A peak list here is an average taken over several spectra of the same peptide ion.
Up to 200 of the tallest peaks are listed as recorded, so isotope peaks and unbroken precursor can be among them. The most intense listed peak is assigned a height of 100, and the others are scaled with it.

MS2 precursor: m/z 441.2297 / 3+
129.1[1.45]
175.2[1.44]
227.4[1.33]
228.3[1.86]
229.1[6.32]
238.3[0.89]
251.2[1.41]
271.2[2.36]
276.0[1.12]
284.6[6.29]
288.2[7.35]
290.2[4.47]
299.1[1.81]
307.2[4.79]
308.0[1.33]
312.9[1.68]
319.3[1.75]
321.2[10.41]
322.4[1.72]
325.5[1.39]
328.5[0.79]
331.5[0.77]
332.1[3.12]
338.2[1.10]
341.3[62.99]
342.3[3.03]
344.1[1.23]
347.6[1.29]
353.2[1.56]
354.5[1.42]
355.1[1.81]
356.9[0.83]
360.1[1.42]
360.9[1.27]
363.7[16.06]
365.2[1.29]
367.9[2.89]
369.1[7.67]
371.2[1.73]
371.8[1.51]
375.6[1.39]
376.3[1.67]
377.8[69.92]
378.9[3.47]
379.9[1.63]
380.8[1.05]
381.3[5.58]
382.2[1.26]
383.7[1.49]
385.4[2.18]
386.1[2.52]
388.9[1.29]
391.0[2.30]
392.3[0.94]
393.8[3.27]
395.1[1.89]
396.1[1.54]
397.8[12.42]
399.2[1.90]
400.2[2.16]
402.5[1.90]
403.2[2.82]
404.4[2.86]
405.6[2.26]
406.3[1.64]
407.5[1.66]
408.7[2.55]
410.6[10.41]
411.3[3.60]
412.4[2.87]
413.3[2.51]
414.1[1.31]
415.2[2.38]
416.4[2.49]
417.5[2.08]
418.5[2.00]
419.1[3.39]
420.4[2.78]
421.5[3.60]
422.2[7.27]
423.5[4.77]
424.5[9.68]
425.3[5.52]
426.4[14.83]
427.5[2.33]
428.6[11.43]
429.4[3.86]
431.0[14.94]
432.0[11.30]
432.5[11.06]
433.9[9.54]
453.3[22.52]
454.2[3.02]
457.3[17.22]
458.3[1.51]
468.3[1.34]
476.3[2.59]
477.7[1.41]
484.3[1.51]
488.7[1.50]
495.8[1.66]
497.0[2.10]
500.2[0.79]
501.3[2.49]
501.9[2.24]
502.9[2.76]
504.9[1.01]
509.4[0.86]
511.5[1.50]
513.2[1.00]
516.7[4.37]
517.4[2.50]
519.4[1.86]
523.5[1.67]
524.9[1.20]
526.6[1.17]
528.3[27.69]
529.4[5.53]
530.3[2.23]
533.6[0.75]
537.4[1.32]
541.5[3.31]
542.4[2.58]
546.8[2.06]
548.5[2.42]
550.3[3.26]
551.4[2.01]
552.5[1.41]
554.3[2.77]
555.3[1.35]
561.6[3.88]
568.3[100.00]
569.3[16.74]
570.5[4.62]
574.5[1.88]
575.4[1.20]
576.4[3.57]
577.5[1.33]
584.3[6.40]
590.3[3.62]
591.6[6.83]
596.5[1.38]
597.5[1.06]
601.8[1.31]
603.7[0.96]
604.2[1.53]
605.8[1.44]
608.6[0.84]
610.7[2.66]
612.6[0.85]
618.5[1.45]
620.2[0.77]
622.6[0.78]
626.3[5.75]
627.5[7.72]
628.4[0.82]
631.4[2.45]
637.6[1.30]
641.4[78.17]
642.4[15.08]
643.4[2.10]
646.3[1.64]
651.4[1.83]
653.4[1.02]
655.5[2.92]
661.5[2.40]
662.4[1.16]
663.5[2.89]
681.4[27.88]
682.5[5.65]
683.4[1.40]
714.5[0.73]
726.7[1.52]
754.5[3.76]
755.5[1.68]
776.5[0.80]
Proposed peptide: KQEAAILDYDR (prob. 99%)
Share of listed intensity explained: 55%
Cleavages seen: 6 of 10
Order not fixed by the main ion series: K1-A4, D10-R11
Peak labels: 290.2 (y2) | 453.3 (y3) | 568.3 (y4) | 681.4 (y5) | 341.3 (y5²⁺) | 397.8 (y6²⁺) | 457.3 (b4) | 528.3 (b5) | 641.4 (b6) | 321.2 (b6²⁺) | 754.5 (b7) | 377.8 (b7²⁺) | 550.3 (y4-H2O) | 424.5 (y7-H2O²⁺) | 426.4 (b8-H2O²⁺) | 454.2 (y3 iso1) | 458.3 (b4 iso1) | 529.4 (b5 iso1) | 569.3 (y4 iso1) | 642.4 (b6 iso1) | 682.5 (y5 iso1) | 755.5 (b7 iso1)

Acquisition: In terms of species, the sample is from Rattus norvegicus. Note that fragmentation was by CID. Expect fragment mass errors of up to 0.5 m/z.